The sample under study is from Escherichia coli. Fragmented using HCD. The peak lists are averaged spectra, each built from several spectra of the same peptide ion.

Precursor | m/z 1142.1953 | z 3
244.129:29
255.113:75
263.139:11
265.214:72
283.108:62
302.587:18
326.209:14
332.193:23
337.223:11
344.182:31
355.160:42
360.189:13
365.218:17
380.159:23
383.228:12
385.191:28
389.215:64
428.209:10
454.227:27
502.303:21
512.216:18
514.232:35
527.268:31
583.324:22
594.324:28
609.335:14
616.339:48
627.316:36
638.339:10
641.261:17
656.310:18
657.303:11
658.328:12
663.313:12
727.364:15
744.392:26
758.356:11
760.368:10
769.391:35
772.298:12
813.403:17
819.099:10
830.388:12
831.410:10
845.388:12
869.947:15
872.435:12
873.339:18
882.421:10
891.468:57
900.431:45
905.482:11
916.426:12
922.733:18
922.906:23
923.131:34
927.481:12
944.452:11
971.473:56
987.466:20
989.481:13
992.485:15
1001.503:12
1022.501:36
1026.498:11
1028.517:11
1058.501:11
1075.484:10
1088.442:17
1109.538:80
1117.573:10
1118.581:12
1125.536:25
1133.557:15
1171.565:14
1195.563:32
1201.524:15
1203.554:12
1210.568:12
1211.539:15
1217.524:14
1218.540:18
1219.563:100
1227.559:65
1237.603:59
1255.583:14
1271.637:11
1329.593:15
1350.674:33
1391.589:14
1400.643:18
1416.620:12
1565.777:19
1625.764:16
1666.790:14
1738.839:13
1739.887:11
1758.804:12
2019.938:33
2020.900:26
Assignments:
y11-H2O: 1219.563
y10: 1109.538
y22^2: 1227.559
y4: 389.215
y11: 1237.603
y8: 891.468
b10: 971.473
y6: 616.339
b9: 900.431
y9: 1022.501
internal PMGVEI: 627.316
internal PMGVE: 514.232
b8: 769.391
y12: 1350.674
y22-CH4SO^2: 1195.563
b6: 527.268
internal PMGV: 385.191
y7: 744.392
y3: 332.193
y5: 502.303
y14: 1565.777
b7: 656.310
y22-H2O^2: 1218.540
y7-NH3: 727.364
y15: 1666.790
a9: 872.435
b7 13C: 657.303
b9-H2O: 882.421
Sequence: AAPMGVEIMAPPGM(ox)EEMTSQLQSMFQNLGGQK (50%); AAPMGVEIMAPPGMEEM(ox)TSQLQSMFQNLGGQK (50%)
Too few site-determining ions to place the modification firmly.
Source protein: ATP-dependent protease ATPase subunit HslU (hslU, P0A6H5); Taxon: Escherichia coli